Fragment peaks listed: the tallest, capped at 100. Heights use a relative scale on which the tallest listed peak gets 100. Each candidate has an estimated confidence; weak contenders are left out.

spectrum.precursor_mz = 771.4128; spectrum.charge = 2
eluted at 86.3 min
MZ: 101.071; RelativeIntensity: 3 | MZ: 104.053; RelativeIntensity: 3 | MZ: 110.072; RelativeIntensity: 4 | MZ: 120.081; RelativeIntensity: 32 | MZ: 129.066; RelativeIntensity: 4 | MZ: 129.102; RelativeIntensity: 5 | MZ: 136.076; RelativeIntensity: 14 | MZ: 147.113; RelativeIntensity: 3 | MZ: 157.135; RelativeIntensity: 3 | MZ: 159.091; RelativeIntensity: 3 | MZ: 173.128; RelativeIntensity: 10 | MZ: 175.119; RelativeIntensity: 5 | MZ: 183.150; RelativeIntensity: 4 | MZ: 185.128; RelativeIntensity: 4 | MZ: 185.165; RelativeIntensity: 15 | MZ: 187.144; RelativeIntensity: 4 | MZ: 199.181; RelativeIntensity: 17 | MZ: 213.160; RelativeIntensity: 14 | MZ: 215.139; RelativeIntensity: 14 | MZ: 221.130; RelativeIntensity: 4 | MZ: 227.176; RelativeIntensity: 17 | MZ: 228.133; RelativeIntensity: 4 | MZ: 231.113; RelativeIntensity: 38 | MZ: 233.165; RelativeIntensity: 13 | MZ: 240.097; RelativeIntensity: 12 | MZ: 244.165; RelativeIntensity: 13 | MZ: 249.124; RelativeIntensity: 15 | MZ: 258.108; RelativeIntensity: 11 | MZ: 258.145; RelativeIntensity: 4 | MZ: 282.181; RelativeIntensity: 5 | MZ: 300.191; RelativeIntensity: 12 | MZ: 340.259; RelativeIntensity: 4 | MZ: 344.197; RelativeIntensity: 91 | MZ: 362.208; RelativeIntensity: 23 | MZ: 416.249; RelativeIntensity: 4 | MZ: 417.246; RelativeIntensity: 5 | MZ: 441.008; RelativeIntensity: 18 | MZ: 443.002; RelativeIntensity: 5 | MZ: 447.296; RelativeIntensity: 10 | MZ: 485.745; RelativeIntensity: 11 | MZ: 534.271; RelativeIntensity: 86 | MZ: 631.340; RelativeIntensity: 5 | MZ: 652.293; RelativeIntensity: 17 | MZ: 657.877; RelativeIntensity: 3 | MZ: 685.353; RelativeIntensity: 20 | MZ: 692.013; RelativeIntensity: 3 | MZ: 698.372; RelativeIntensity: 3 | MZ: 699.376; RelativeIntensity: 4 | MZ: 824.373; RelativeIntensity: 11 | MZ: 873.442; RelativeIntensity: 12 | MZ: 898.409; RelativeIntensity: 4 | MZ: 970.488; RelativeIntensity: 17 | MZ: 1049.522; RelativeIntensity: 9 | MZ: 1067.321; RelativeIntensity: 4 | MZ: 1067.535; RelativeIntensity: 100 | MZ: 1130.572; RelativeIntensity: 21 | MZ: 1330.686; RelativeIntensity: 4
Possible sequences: {"FTLLPPTSPGDTAPK": "99%"}
Modifications: none | Chemical formula: C71H112N16O22 | Calculated monoisotopic mass: 1540.8137 Da | Mass error: -1.7 ppm | Matched intensity: 66% | Cleavages seen: 9 of 14 | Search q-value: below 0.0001 | Taxon: Homo sapiens
Peak identities:
120.08,Imm-F
129.10,y1-H2O
147.11,y1
187.14,internal-TL-CO
199.18,internal-LL-CO
215.14,internal-TL
221.13,a2
227.18,internal-LL
231.11,b2-H2O
244.17,y2
249.12,b2
344.20,b3-H2O
362.21,b3
416.25,y4
485.75,y10^2+
534.27,y11^2+
685.35,y7
873.44,y9
970.49,y10
1049.52,y11-H2O
1067.54,y11

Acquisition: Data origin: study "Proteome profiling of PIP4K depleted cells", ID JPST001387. Taxonomy: Homo sapiens. Recorded for this sample: strain: U2OS; material: cells. The protease used was trypsin. What were the spectra measured on? Q Exactive.